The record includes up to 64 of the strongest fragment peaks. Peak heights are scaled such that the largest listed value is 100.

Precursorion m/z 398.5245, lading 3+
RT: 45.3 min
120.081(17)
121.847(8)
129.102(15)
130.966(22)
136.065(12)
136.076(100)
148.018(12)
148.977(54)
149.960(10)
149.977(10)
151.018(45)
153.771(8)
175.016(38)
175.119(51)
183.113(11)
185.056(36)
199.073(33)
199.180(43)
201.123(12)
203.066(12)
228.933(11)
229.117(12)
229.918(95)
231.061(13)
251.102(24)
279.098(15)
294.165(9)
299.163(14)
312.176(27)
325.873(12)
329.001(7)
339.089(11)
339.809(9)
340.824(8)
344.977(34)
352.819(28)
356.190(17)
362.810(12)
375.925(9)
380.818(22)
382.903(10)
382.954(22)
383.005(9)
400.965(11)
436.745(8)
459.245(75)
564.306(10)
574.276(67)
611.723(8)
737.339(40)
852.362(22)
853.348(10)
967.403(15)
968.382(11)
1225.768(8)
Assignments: immonium Y 136.076; y3 459.245; y4 574.276; y1 175.119; a2 199.180; y5 737.339; y2 312.176; y6 852.362; immonium F 120.081; y7 967.403; y2-18 294.165
Putative peptide: LLDDYDFHR
Reliability: very high, 99%
Modifications: none; Molecular formula: C54H76N14O17; Precursor error: +0.3 ppm; Explained intensity: 37%; Bonds covered: 7 of 8; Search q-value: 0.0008; Taxon: Aspergillus fumigatus; Observed mass: 1192.552 Da

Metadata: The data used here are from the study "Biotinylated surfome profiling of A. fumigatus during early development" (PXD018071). Organism: Aspergillus fumigatus CEA10. Conditions of this sample: strain: CEA10; extract: SDS buffer extract. Proteins were digested with trypsin. Spectrometer: Q Exactive HF.